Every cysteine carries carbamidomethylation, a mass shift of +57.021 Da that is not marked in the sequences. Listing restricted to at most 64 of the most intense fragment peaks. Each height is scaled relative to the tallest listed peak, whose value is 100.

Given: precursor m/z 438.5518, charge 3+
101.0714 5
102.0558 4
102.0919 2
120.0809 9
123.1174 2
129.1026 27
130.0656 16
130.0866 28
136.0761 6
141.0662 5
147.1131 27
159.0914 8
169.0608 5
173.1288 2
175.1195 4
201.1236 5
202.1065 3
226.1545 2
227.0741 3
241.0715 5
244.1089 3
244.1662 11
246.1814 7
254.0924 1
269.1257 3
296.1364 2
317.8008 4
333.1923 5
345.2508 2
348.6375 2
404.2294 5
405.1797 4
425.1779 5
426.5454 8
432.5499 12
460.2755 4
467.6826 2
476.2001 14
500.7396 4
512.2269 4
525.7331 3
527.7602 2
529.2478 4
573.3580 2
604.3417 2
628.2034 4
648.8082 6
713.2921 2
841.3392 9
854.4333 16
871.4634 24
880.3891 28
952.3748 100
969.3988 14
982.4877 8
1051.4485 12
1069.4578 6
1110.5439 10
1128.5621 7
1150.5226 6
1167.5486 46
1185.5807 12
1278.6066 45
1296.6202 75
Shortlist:
- QGGAEFLLDVVK, carrying a calcium ion in place of two protons (+37.947 Da) at an undetermined site (prob. 90%)
Protein: Kinesin-like protein (Tb10.61.1750, Q388B7)
Residues: 39-50
Protein's organism: Trypanosoma brucei
Identified fragments:
101.07	a1
120.08	imm. F
129.10	y1-H2O
130.09	y1-NH3
147.11	y1
169.06	b2-NH3
173.13	y3++
246.18	y2
296.14	b4-H2O
345.25	y3
432.55	parent-H2O+++
460.28	y4
527.76	y9-NH3++
573.36	y5
628.20	b6
952.37	b9-NH3
969.40	b9
982.49	y8-H2O
1051.45	b10-NH3
1110.54	y10-H2O
1128.56	y10
1185.58	y11

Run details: Sample species: Trypanosoma brucei. Sample conditions: material: cells; time: bloodstream form. Digestion: trypsin. Acquired on Q Exactive. Peaks come from MaxQuant's processed lists, in which most multiply charged fragments are given as 1+.